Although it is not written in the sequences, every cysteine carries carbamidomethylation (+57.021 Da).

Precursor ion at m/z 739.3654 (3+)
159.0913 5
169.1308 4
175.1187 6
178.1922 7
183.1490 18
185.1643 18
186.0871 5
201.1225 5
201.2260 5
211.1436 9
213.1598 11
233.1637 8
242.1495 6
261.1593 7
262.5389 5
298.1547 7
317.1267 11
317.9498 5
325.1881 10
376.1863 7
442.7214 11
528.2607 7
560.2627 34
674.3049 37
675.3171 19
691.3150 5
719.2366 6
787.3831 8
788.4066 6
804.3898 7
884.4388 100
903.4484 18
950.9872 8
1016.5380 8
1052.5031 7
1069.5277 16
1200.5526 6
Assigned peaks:
175.1187	y(1)
560.2627	y(4)
674.3049	y(5)
787.3831	y(6)
884.4388	y(7)
442.7214	y(7)^2
1069.5277	y(9)
1200.5526	y(10)
213.1598	b(2)
528.2607	b(5)
788.4066	b(7)
903.4484	b(8)
1016.5380	b(9)
1052.5031	y(9)-NH3
185.1643	a(2)
183.1490	internal-PI-CO
186.0871	internal-GQ
211.1436	internal-PI
233.1637	internal-FL-CO
261.1593	internal-FL
317.1267	internal-MGQ
325.1881	internal-PIN
376.1863	internal-DFL
Suggested sequence: VLAEDFLDIMGQPINPQCR (confidence 99%)
Monoisotopic mass: 2215.0766 Da
Bond coverage: 11 of 18
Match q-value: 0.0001
Protein: V-type proton ATPase subunit B, brain isoform (ATP6V1B2, P21281)
Peptide ends: one end was not made by the enzyme
Order not fixed by the main ion series: V1-L2, A3-D5, F6-L7, G11-Q12, P16-C18

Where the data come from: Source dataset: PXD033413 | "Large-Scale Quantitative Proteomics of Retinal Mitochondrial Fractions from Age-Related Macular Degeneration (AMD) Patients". The sample derives from Homo sapiens. Recorded for this sample: material: retinal pigment epithelium, organelle-enriched fraction; clinical group: early AMD (Minnesota Grading System stage 2). Proteolysis was carried out with trypsin. The instrument was Orbitrap Fusion Lumos.